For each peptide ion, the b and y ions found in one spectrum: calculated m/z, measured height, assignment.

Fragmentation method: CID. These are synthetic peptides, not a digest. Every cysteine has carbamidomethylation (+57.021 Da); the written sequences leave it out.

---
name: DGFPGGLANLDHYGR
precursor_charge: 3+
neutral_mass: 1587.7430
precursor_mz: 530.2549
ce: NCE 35
masses: [635.320, 320.124, 473.230, 586.794, 708.855, 558.283, 417.177, 474.198, 644.304, 829.384, 647.290, 395.204, 175.119, 173.056, 437.712, 380.690, 679.312, 737.365, 707.823, 760.374, 324.148, 715.341, 874.417, 266.635, 945.454, 942.468, 232.140, 198.106, 1058.538, 1057.495, 531.220]
heights: [100, 10, 5, 3, 2, 1, 1, 1, 1, 1, 1, 1, 1, 1, 1, 1, 1, 1, 1, 1, 1, 1, 1, 1, 1, 1, 1, 1, 1, 1, 1]
label: ["y12(2+)", "b3", "y8(2+)", "y11(2+)", "y13(2+)", "y10(2+)", "b4", "b5", "b7", "b9", "y5", "y3", "y1", "b2", "y7(2+)", "y6(2+)", "b13(2+)", "y14(2+)", "b14(2+)", "y6", "y5(2+)", "b8", "y7", "y4(2+)", "y8", "b10", "y2", "y3(2+)", "y9", "b11", "b6"]

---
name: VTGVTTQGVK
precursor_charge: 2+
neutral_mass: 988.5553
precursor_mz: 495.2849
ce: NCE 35
masses: [789.446, 633.357, 201.123, 357.213, 532.309, 890.494, 843.457, 732.425, 258.145, 303.203, 458.261, 395.227, 431.261, 687.367, 147.113, 744.389, 559.309, 246.181, 317.182, 366.716, 266.658]
heights: [100, 61, 23, 17, 11, 10, 8, 6, 5, 4, 3, 3, 3, 2, 1, 1, 1, 1, 1, 1, 1]
label: ["y8", "y6", "b2", "b4", "y5", "y9", "b9", "y7", "b3", "y3", "b5", "y8(2+)", "y4", "b7", "y1", "b8", "b6", "y2", "y6(2+)", "y7(2+)", "y5(2+)"]

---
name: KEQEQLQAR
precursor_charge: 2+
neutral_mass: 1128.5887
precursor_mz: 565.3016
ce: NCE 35
masses: [1001.501, 872.458, 487.299, 615.357, 744.400, 515.246, 374.215, 501.254, 756.389, 246.156, 258.127, 258.145, 386.203, 955.484, 884.447, 175.119, 478.246, 643.305, 436.733, 442.727, 244.153, 372.704, 378.698, 322.156, 308.182]
heights: [100, 100, 65, 60, 44, 31, 27, 22, 17, 17, 17, 17, 11, 10, 10, 10, 8, 8, 6, 6, 4, 3, 3, 2, 1]
label: ["y8", "y7", "y4", "y5", "y6", "b4", "y3", "y8(2+)", "b6", "y2", "b4(2+)", "b2", "b3", "b8", "b7", "y1", "b8(2+)", "b5", "y7(2+)", "b7(2+)", "y4(2+)", "y6(2+)", "b6(2+)", "b5(2+)", "y5(2+)"]

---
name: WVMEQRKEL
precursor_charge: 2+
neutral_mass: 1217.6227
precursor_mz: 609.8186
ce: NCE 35
masses: [544.271, 933.482, 467.245, 545.341, 802.442, 673.399, 546.238, 286.155, 389.239, 958.493, 516.779, 417.195, 401.725, 479.750, 261.145, 1032.551, 830.398, 674.297, 337.203, 273.174, 1087.535]
heights: [100, 84, 55, 49, 27, 22, 22, 20, 20, 19, 18, 17, 11, 10, 7, 6, 6, 5, 4, 1, 1]
label: ["b8(2+)", "y7", "y7(2+)", "y4", "y6", "y5", "b4", "b2", "y3", "b7", "y8(2+)", "b3", "y6(2+)", "b7(2+)", "y2", "y8", "b6", "b5", "y5(2+)", "y4(2+)", "b8"]